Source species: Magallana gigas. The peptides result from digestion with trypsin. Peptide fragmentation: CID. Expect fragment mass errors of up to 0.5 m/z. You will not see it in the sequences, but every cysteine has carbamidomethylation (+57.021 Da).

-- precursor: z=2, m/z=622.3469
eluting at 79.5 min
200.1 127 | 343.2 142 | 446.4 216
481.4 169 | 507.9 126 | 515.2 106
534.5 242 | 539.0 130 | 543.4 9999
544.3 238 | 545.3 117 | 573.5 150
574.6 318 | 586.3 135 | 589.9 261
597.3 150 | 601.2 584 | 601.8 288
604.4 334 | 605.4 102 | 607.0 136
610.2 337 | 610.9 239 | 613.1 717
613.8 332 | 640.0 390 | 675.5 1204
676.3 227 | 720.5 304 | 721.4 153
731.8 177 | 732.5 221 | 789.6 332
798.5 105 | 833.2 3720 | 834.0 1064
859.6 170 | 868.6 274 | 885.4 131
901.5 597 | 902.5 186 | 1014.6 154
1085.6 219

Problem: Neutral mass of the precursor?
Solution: The calculation (m/z − 1.00728) × 2 returns 1242.679 Da.

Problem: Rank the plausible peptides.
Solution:
1. SAPSENLVSVLK [95%]

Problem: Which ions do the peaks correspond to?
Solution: 446.4 = y4; 543.4 = y10²⁺; 885.4 = b9; 901.5 = y8; 902.5 = y8 iso1; 1085.6 = y10

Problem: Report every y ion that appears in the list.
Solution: y4, y8 and y10.

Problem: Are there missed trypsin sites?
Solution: Missed cleavages: none.

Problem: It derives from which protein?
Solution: Dolichyl-diphosphooligosaccharide--protein glycosyltransferase subunit DAD1 (A0A8W8K2R5), residues 13 to 24 (not unique: other genes encoding it, 2).

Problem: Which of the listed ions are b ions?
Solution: b9.